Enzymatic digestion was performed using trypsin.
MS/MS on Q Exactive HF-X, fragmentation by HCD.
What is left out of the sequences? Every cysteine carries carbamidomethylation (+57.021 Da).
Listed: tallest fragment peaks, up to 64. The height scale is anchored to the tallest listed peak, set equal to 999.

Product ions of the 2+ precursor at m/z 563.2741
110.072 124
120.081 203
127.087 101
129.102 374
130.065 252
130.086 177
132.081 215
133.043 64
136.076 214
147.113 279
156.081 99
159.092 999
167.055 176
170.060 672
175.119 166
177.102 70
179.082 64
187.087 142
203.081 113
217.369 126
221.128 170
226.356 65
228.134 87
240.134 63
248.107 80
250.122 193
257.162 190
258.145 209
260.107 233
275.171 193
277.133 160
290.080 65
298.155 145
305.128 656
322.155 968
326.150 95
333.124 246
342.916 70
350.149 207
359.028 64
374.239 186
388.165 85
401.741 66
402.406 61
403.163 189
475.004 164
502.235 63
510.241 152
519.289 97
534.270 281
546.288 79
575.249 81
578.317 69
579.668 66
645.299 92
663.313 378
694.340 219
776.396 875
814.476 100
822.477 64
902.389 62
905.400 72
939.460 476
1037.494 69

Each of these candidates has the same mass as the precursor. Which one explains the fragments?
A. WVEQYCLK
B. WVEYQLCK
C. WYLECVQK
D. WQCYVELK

Answer: C
b and y ions matched to peaks: 2 for A, 2 for B, 8 for C and 2 for D.

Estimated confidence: almost certain, 99%
Interpreted peaks:
147.113 → y1
275.171 → y2
374.239 → y3
534.270 → y4
663.313 → y5
776.396 → y6
939.460 → y7
350.149 → b2
129.102 → y1-H2O
130.086 → y1-NH3
257.162 → y2-H2O
258.145 → y2-NH3
645.299 → y5-H2O
322.155 → a2
228.134 → VQ internal
260.107 → CV internal
290.080 → EC internal
388.165 → CVQ internal
403.163 → LEC internal
502.235 → LECV internal
133.043 → immonium C(cam)
136.076 → immonium Y
159.092 → immonium W